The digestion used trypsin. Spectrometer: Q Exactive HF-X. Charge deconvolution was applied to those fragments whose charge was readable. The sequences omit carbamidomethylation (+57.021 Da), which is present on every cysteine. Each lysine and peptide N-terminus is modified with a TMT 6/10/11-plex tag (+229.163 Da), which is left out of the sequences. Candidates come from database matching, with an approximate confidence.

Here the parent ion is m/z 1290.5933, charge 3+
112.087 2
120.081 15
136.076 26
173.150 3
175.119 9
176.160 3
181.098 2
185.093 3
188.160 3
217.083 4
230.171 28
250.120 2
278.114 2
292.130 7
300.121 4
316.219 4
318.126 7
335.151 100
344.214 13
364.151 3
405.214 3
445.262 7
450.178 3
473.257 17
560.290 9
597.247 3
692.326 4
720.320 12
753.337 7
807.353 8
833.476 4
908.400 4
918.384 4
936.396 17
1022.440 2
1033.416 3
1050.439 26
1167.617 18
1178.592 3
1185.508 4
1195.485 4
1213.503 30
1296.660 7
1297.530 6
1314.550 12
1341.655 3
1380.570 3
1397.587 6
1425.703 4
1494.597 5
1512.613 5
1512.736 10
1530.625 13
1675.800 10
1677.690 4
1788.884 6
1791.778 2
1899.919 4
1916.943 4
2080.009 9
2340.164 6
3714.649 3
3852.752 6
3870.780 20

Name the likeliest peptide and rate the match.
NESCSENYTTDFIYQLYSEEGKGVFDCR (very strong, 99%)

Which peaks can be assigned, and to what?
112.087: imm. R-NH3
120.081: imm. F
136.076: imm. Y
175.119: y1
217.083: internal-ES
230.171: tag ion
250.120: internal-NY-CO
278.114: internal-NY
292.130: internal-YQ
316.219: a1
318.126: y2-NH3
335.151: y2
344.214: b1
364.151: internal-TDF
405.214: internal-IYQ
445.262: a2
450.178: y3
473.257: b2
560.290: b3
597.247: y4
692.326: a4
720.320: b4
753.337: y6
807.353: b5
908.400: a6
918.384: b6-H2O
936.396: b6
1022.440: a7
1033.416: b7-NH3
1050.439: b7
1167.617: y8
1185.508: a8
1195.485: b8-H2O
1213.503: b8
1296.660: y9
1297.530: b9-NH3
1314.550: b9
1397.587: b10-H2O
1425.703: y10
1512.613: b11-H2O
1512.736: y11
1530.625: b11
1675.800: y12
1677.690: b12
1788.884: y13
1899.919: y14-NH3
1916.943: y14
2080.009: y15
2340.164: y17